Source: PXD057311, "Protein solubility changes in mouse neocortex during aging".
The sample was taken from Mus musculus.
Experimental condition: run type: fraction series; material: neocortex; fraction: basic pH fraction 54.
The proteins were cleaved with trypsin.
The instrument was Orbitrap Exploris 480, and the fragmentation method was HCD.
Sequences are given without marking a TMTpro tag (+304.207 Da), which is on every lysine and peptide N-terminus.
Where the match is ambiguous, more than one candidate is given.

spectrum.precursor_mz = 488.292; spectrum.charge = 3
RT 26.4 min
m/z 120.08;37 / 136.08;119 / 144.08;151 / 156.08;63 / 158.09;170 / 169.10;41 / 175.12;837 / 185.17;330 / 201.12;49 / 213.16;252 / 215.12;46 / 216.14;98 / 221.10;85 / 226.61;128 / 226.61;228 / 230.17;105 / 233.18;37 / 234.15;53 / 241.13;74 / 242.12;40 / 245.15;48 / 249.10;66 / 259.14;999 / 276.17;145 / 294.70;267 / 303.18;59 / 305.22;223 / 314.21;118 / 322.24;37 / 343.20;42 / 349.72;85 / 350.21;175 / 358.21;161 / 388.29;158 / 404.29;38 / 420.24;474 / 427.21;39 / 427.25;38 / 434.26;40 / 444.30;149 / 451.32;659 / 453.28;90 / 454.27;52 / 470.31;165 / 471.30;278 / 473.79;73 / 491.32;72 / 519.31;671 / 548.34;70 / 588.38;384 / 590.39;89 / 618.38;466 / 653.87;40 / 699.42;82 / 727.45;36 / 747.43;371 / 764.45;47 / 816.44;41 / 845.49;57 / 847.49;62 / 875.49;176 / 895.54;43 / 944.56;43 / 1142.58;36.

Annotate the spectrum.
y2++: 294.70
whole tag: 305.22
y3-NH3++: 350.21
b1: 420.24
y1: 451.32
a2: 491.32
b2: 519.31
y2: 588.38
a3: 590.39
b3: 618.38
y3-NH3: 699.42
b4: 747.43
y4: 845.49
a5: 847.49
b5: 875.49
y5: 944.56

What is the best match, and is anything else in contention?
{"DVVEQHK": "very high, 99%"}

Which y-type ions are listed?
y1, y2, y4 and y5.

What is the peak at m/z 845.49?
The identity of the m/z 845.49 peak is y4: the last 4 residues (EQHK), charge 1+.

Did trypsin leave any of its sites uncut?
No missed cleavages.